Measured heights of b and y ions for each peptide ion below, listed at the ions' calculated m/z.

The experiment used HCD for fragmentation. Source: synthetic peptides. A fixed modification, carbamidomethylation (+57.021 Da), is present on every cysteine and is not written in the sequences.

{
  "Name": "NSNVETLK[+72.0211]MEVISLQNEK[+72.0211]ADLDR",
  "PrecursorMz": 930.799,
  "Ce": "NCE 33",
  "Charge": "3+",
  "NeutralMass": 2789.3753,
  "mass": [175.119, 202.082, 290.146, 415.194, 479.746, 589.294, 789.410, 958.484, 1032.496, 1089.525, 1160.554, 1273.638, 1360.670, 1473.754],
  "int": [100, 29, 15, 30, 17, 35, 18, 22, 88, 51, 68, 25, 92, 26],
  "ann": ["y(1)", "b(2)", "y(2)", "b(4)", "b(8)(2+)", "y(5)", "y(6)", "b(8)", "y(8)", "b(9)", "y(9)", "y(10)", "y(11)", "y(12)"]
}

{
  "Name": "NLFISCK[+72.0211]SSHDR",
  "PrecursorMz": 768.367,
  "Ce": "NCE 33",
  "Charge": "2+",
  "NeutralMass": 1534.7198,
  "mass": [175.119, 228.134, 290.146, 375.203, 401.196, 427.205, 488.287, 514.237, 575.319, 601.269, 801.385],
  "int": [20, 72, 11, 100, 2, 8, 4, 13, 2, 30, 24],
  "ann": ["y(1)", "b(2)", "y(2)", "b(3)", "y(6)(2+)", "y(3)", "b(4)", "y(4)", "b(5)", "y(5)", "y(6)"]
}

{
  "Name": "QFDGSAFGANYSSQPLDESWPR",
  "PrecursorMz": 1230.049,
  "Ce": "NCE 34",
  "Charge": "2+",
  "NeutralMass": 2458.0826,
  "mass": [175.119, 272.172, 545.283, 674.326, 999.489, 1301.612],
  "int": [70, 100, 33, 30, 98, 35],
  "ann": ["y(1)", "y(2)", "y(4)", "y(5)", "y(8)", "y(11)"]
}

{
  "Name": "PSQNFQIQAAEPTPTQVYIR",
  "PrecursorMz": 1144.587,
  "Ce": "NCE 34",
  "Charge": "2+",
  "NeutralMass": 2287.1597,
  "mass": [175.119, 185.092, 313.151, 427.194, 451.266, 550.335, 574.262, 702.321, 815.405, 876.494, 1074.594, 1203.637, 1274.674, 1345.711, 1473.770, 1586.854, 1714.912],
  "int": [19, 4, 11, 22, 13, 7, 26, 21, 9, 25, 100, 45, 60, 49, 60, 31, 12],
  "ann": ["y(1)", "b(2)", "b(3)", "b(4)", "y(3)", "y(4)", "b(5)", "b(6)", "b(7)", "y(7)", "y(9)", "y(10)", "y(11)", "y(12)", "y(13)", "y(14)", "y(15)"]
}

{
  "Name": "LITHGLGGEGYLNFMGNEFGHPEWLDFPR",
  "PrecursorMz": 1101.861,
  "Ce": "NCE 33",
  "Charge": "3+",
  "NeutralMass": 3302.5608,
  "mass": [175.119, 227.175, 272.172, 417.219, 419.240, 522.303, 635.388, 647.351, 833.430, 1059.526, 1098.558, 1196.585, 1253.606, 1400.675, 1472.753],
  "int": [45, 17, 24, 8, 60, 13, 10, 7, 15, 100, 14, 13, 8, 10, 9],
  "ann": ["y(1)", "b(2)", "y(2)", "y(6)(2+)", "y(3)", "b(5)", "b(6)", "y(5)", "y(6)", "y(8)", "b(11)", "y(9)", "y(10)", "y(11)", "b(14)"]
}

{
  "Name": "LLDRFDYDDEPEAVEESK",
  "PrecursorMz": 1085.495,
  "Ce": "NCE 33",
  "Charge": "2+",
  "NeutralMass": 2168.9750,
  "mass": [147.113, 227.175, 234.145, 363.187, 492.230, 498.303, 591.298, 662.336, 690.309, 754.831, 760.399, 791.378, 888.431, 923.462, 1017.474, 1038.489, 1132.500, 1153.516, 1282.559, 1508.654, 1579.691],
  "int": [30, 8, 98, 37, 49, 13, 27, 24, 14, 14, 58, 10, 37, 18, 10, 41, 17, 68, 100, 16, 15],
  "ann": ["y(1)", "b(2)", "y(2)", "y(3)", "y(4)", "b(4)", "y(5)", "y(6)", "b(11)(2+)", "b(12)(2+)", "b(6)", "y(7)", "y(8)", "b(7)", "y(9)", "b(8)", "y(10)", "b(9)", "b(10)", "b(12)", "b(13)"]
}

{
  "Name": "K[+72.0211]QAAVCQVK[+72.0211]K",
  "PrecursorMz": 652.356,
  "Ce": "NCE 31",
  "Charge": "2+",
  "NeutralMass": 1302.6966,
  "mass": [147.113, 329.182, 347.229, 367.697, 400.219, 446.297, 471.256, 570.325, 574.356],
  "int": [65, 100, 43, 10, 60, 29, 37, 2, 2],
  "ann": ["y(1)", "b(2)", "y(2)", "y(5)(2+)", "b(3)", "y(3)", "b(4)", "b(5)", "y(4)"]
}